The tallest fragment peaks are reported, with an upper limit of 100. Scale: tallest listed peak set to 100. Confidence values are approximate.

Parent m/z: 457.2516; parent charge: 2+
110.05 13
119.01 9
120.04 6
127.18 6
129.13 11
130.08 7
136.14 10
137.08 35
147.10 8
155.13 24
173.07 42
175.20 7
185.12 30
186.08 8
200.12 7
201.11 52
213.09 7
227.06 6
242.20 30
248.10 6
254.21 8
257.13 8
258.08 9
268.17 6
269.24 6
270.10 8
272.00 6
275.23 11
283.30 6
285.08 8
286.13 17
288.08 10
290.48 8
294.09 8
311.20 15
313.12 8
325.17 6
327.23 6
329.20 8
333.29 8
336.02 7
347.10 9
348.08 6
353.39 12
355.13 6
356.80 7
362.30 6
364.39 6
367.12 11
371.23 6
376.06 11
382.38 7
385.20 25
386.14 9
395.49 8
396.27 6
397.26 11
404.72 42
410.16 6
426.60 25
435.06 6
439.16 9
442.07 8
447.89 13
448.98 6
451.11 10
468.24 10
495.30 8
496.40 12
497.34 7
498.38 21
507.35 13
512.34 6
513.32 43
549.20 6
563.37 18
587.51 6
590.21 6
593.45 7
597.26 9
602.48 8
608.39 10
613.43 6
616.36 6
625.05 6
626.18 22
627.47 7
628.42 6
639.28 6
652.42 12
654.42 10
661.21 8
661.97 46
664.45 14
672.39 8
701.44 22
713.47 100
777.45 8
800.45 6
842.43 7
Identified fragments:
173.07,a2
185.12,y1
201.11,b2
257.13,y4 2+
268.17,y2-H2O
270.10,b3-H2O
286.13,y2
288.08,b3
385.20,y3
495.30,y4-H2O
513.32,y4
608.39,y5-H2O
713.47,y6
842.43,y7
Likeliest peptide: AESLQVTR(+10)
Estimated confidence: 99%
Modified residues: a heavy SILAC label on R8 | Chemical formula: C31[13C]6H66N8[15N]4O14 | Cleavages seen: 7 of 7 | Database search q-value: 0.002 | Source protein: Vesicle-fusing ATPase (NSF, P46459) | Organism: Homo sapiens | Order not shown by the fragments: none

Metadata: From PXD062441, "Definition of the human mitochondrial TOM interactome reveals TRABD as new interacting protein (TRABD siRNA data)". The sample analysed here came from Homo sapiens. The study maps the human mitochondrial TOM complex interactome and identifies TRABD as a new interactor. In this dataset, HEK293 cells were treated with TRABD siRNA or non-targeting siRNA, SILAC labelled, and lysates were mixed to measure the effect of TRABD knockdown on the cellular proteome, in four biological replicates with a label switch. Recorded for this sample: strain: HEK293 Flp-In T-REx; material: whole cell lysate; medium: SILAC DMEM high glucose with 10% dialyzed FBS; time: 72 h after siRNA transfection; silac mix: TRABD siRNA versus non-targeting siRNA. Cleavage enzyme: trypsin. Acquired on Orbitrap Ascend with HCD. Low-resolution MS/MS; allow 0.5 m/z on fragment masses.